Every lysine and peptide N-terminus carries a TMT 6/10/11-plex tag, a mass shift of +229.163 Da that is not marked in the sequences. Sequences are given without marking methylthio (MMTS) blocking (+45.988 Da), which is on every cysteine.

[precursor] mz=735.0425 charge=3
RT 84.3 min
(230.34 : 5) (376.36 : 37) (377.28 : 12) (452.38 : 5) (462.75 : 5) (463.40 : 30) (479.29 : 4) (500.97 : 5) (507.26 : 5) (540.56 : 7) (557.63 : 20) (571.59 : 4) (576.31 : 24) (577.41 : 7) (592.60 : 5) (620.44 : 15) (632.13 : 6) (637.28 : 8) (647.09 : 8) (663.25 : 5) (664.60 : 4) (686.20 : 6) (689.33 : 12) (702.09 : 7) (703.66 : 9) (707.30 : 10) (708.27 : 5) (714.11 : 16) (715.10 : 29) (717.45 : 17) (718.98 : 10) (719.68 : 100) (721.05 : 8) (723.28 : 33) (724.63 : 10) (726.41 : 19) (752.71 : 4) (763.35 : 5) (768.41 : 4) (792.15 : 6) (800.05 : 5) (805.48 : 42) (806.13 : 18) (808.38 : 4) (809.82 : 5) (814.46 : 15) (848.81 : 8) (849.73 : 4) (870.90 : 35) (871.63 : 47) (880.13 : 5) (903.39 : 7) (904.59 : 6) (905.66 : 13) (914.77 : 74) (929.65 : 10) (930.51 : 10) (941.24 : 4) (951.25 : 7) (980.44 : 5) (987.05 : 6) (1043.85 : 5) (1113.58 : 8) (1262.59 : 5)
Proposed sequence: AGQSQDLALCDSYISK, highly likely
Modified residues: only the fixed ones
Calculated mass: 2202.1066 Da
Intensity explained: 40%
Backbone bonds with an ion: 8 of 15
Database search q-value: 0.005
Protein: Zinc finger FYVE domain-containing protein 26 (ZFYVE26, Q68DK2)
Protein positions: 1993-2008
Precursor neutral mass: 2202.106 Da
Explained peaks: y1+ at 376.36, y1+ 13C at 377.28, y2+ at 463.40, b8++ at 500.97, b9++ at 557.63, y3+ at 576.31, y3+ 13C at 577.41, b10++ at 632.13, b11++ at 689.33, b13-H2O++ at 805.48, b13++ at 814.46, b14++ at 870.90, b15-H2O++ at 905.66, b15++ at 914.77, b7+ at 929.65, b9+ at 1113.58, b10+ at 1262.59

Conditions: Biological source: Homo sapiens. Enzyme: trypsin. Instrument = Orbitrap Fusion Lumos; fragmentation = CID. Fragments were measured at unit resolution, so match them within 0.5 m/z.